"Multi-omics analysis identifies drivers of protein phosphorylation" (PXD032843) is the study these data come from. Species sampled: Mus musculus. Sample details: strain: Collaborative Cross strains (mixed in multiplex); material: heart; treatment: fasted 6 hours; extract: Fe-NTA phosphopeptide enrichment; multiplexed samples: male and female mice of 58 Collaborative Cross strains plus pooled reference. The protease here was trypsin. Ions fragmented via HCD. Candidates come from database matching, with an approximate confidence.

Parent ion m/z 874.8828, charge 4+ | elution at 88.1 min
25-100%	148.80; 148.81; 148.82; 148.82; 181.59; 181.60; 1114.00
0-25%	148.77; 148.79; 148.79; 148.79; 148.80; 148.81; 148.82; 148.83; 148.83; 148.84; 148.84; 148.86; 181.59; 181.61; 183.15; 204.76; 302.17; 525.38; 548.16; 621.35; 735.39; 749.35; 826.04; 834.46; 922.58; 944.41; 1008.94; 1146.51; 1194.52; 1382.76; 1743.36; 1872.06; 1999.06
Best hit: [+304.2071]-TNTNVNC[+57.0215]PIEC[+57.0215]FM[+15.9949]PLDVQADRDDS[+79.9663]RE
Est. probability: 0.60
Precursor neutral mass: 3495.502 Da
What each peak is: b3 = 621.35, b4 = 735.39, y13-98^2 = 749.35, b5 = 834.46